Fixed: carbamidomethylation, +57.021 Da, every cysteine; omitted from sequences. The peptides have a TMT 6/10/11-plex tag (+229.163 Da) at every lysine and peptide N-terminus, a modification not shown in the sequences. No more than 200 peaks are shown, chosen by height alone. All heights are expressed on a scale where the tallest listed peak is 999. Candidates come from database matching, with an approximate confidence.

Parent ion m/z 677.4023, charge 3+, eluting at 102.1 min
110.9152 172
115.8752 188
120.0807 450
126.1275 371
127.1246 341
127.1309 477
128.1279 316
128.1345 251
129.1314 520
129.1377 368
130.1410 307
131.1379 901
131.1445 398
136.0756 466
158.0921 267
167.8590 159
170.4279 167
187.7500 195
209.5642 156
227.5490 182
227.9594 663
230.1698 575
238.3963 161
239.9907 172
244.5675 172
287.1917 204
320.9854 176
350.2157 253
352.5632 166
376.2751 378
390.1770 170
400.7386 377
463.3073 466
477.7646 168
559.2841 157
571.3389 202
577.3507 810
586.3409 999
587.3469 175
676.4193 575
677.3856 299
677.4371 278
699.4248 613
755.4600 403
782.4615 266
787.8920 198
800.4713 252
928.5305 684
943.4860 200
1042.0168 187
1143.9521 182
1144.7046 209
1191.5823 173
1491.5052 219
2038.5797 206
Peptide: DQIITQLAELVNSK (confidence 99%)
Modifications: only the fixed ones
Chemical formula: C84[13C]8H158N20[15N]2O28
Intensity explained: 52%
Protein's organism: Drosophila melanogaster
Neutral mass: 2029.185 Da
Stretches of unproven order: D1-I3, L7-V11
Fragment assignments:
| m/z | ion |
|---|---|
| 586.3409 | b3 |
| 131.1379 | reporter |
| 577.3507 | y3 |
| 928.5305 | b6 |
| 699.4248 | b4 |
| 230.1698 | intact tag |
| 129.1314 | reporter |
| 127.1309 | reporter |
| 463.3073 | y2 |
| 131.1445 | reporter |
| 376.2751 | y1 |
| 126.1275 | reporter |
| 129.1377 | reporter |
| 127.1246 | reporter |
| 128.1279 | reporter |
| 130.1410 | reporter |
| 782.4615 | b5-H2O |
| 800.4713 | b5 |
| 128.1345 | reporter |
| 587.3469 | b3 13C |

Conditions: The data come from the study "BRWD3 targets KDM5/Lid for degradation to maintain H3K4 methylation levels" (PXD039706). Taxon: Drosophila melanogaster. Sample conditions: material: embryos; time: 18-24 h after egg laying; extract: anti-HA immunoprecipitation; mixed conditions: BRWD3-HA IP and Oregon-R control IP, 3 replicates each. The protease used was trypsin. MS/MS on Orbitrap Fusion, fragmentation by HCD.